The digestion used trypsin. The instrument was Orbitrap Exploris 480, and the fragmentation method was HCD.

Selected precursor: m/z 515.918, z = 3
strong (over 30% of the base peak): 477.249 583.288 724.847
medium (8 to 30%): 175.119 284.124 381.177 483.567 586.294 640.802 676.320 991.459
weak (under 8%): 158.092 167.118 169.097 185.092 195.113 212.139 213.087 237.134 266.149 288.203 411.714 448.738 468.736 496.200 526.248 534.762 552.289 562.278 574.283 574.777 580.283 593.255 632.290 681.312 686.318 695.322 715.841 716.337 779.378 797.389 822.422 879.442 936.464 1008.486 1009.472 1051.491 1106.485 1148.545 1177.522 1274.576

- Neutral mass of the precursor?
  Computed: 1544.732 Da. Method: (m/z − 1.00728) × 3.

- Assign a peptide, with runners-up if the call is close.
  1. PPADPDGGPRPQADR, 0.99

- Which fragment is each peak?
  {"y11++": 583.288, "y9++": 477.249, "y14++": 724.847, "y1": 175.119, "y13++": 676.320, "internal-PAD": 284.124, "y12++": 640.802, "y14+++": 483.567, "b4": 381.177, "y5": 586.294, "internal-PA": 169.097, "y11-NH3++": 574.777, "b6": 593.255, "y9-NH3": 936.464, "y10++": 534.762, "y11-NH3": 1148.545, "y11-H2O++": 574.283, "y14-NH3++": 716.337, "b2": 195.113, "internal-DP": 213.087, "y10-NH3": 1051.491, "y1-NH3": 158.092, "internal-PADPD": 496.200, "a2": 167.118, "y7-NH3": 822.422, "b14++": 686.318, "y9-NH3++": 468.736, "y12-NH3++": 632.290, "internal-DP-CO": 185.092, "internal-PDGGPR": 580.283, "y14-H2O++": 715.841, "b3": 266.149, "y10-NH3++": 526.248, "y8-NH3": 879.442, "y7-NH3++": 411.714, "y8++": 448.738}